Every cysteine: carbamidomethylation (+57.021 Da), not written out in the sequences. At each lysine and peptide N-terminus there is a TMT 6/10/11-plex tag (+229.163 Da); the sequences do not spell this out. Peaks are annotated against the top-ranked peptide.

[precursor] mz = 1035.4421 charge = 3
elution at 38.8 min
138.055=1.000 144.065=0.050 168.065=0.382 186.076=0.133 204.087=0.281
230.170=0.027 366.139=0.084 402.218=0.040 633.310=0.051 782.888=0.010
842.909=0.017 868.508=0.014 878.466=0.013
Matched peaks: none
Best candidate: unidentified

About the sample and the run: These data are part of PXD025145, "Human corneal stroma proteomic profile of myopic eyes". Taxonomy: Homo sapiens. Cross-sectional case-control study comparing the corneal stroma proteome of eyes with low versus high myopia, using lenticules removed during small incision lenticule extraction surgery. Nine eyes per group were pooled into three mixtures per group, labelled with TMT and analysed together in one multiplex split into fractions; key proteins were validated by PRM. Sample details: run type: fraction series; material: corneal stroma tissue (surgical lenticule); clinical group: myopia; tmt channels: low myopia (3 pools) and high myopia (3 pools); fraction: fraction 8. Proteins were proteolysed with trypsin. The mass spectrometer used was Q Exactive, with HCD as the fragmentation method.